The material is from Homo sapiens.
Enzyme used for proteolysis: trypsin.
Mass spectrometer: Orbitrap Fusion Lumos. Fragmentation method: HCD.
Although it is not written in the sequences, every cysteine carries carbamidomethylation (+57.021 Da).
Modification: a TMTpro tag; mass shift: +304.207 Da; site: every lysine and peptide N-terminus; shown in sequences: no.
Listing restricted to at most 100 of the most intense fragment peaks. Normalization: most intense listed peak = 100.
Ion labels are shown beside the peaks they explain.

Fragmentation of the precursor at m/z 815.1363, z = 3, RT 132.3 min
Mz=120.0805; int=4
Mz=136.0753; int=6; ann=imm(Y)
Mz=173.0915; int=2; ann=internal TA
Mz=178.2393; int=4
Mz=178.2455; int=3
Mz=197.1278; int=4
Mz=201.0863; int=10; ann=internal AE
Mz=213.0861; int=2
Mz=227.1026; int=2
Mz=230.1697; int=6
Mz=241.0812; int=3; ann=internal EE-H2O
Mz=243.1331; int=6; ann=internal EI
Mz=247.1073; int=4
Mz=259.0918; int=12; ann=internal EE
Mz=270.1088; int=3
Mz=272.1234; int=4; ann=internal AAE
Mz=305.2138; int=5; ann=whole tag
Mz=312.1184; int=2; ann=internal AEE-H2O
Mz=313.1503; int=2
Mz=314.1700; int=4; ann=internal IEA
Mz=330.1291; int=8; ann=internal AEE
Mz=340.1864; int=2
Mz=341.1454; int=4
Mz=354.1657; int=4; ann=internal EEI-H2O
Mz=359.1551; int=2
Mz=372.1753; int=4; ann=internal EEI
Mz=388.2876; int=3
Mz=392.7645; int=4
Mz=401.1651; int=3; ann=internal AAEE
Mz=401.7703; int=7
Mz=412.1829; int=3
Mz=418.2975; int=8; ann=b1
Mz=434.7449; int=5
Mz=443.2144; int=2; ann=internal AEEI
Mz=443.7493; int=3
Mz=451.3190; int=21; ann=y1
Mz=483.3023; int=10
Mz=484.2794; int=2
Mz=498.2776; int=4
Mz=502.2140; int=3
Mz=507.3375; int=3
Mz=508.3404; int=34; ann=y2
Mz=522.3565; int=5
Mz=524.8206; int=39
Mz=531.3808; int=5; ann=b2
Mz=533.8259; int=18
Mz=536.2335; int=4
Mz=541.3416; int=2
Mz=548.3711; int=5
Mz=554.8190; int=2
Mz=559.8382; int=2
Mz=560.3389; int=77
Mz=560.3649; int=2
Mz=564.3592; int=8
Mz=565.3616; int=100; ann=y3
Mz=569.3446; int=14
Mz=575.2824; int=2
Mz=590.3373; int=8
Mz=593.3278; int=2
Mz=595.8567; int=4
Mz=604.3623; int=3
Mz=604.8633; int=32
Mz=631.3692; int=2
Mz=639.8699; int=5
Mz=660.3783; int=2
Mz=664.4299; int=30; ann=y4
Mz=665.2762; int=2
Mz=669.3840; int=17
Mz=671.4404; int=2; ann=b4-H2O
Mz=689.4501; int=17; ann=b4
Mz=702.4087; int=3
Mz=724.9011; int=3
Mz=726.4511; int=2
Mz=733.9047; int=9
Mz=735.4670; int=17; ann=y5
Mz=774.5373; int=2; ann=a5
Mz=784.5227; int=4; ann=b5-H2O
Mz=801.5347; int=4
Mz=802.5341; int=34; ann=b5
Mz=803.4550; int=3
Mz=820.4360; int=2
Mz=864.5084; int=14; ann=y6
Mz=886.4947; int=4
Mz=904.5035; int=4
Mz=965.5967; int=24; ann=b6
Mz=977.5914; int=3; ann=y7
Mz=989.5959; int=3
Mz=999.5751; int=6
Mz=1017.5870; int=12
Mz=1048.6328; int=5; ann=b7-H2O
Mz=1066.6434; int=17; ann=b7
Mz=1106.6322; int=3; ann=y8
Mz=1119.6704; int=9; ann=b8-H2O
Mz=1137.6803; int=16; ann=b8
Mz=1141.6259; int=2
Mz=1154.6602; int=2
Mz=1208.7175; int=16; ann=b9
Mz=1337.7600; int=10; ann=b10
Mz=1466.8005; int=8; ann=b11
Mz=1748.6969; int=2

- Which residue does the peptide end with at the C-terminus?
  K, that is, lysine.

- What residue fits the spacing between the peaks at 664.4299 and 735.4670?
  Delta = 71.0371; match: alanine (A) (residue mass 71.0371).

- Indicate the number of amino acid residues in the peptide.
  Number of residues: 18.

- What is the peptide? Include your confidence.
  LLGTIYTAAEEIEAVGGK, probability 0.99